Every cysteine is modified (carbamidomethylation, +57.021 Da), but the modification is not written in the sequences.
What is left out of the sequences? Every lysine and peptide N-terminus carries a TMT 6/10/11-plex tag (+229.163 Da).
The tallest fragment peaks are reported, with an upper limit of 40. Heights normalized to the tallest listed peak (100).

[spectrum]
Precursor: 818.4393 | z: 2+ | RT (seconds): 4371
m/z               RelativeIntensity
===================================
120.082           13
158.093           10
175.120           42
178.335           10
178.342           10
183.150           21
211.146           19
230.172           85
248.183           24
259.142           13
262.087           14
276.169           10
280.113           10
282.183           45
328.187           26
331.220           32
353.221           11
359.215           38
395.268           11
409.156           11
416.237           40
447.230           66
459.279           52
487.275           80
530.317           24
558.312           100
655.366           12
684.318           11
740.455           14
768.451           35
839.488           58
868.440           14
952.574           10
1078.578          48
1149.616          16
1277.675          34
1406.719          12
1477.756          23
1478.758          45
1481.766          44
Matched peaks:
* 120.082 = Imm-F
* 158.093 = y1-NH3
* 175.120 = y1
* 183.150 = PI-CO internal
* 211.146 = PI internal
* 230.172 = whole tag
* 259.142 = y2-NH3
* 262.087 = TC internal
* 276.169 = y2
* 282.183 = API internal
* 331.220 = a1
* 353.221 = AAPI internal
* 359.215 = b1
* 395.268 = PIAI internal
* 409.156 = TCF internal
* 416.237 = b2
* 459.279 = a3
* 487.275 = b3
* 530.317 = a4
* 558.312 = b4
* 655.366 = b5
* 684.318 = y5
* 740.455 = a6
* 768.451 = b6
* 839.488 = b7
* 868.440 = y7
* 952.574 = b8
* 1078.578 = y9
* 1149.616 = y10
* 1277.675 = y12
Top hit: EGAAPIAITCFTR
Confidence: secure, 99%
Modified residues: only the fixed ones
Chemical formula: C69[13C]4H119N18[15N]O21S
Precursor mass error: -0.8 ppm
Share of listed intensity explained: 77%
Cleavages seen: 10 of 12
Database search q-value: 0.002
Source protein: Cochlin (COCH, O43405)
Location: 25-37
Measured neutral mass: 1634.864 Da
Cleavage: one end was not made by the enzyme
Order not fixed by the main ion series: T9-F11

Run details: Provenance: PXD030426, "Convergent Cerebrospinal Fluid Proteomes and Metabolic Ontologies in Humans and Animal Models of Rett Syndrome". Organisms in this study: Homo sapiens and Rattus norvegicus. The peptides come from proteins digested with trypsin. Spectra were acquired by HCD fragmentation; the instrument was Orbitrap Fusion Lumos.